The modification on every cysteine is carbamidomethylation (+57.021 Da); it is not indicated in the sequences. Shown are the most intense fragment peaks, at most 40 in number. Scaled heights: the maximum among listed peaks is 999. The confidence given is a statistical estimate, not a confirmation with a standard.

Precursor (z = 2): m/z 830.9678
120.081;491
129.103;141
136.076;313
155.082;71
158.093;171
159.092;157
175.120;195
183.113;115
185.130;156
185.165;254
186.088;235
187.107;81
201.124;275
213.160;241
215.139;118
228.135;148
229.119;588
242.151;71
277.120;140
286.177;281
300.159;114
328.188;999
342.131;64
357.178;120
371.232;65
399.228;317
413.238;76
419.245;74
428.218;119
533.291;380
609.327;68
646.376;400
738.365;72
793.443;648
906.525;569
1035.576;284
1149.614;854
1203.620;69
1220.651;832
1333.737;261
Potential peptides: {"LDVLANELFINMLR": 0.99}
Formula: C75H125N19O21S | Theoretical neutral mass: 1659.9018 Da | Precursor mass error: +11.6 ppm | From protein: Fructose-1,6-bisphosphatase isozyme 2 (NEMVEDRAFT_v1g172491, A7SNH7) | Residues: 70-83
Fragment annotation:
b3	328.188
y9	1149.614
y10	1220.651
y6	793.443
b2	229.119
y7	906.525
immonium F	120.081
y5	646.376
y4	533.291
internal DVLA	399.228
y8	1035.576
a2	201.124
y11	1333.737
internal VL-CO	185.165
internal VL	213.160
internal AN	186.088
y1	175.120
y1-NH3	158.093
internal LA	185.130
internal IN	228.135
internal NEL	357.178
internal LANE	428.218
y3	419.245
b7-NH3	738.365
y10-NH3	1203.620
b6-NH3	609.327

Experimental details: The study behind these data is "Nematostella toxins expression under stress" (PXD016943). This one is from Nematostella vectensis. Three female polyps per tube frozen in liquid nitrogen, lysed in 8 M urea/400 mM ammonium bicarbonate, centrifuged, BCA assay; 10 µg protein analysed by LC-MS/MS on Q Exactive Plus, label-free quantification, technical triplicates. Conditions of this sample: material: whole polyps (3 females pooled); strain: North Carolina population; treatment: control (20 °C, normal conditions). Protease for the digest: trypsin. Fragmentation: HCD.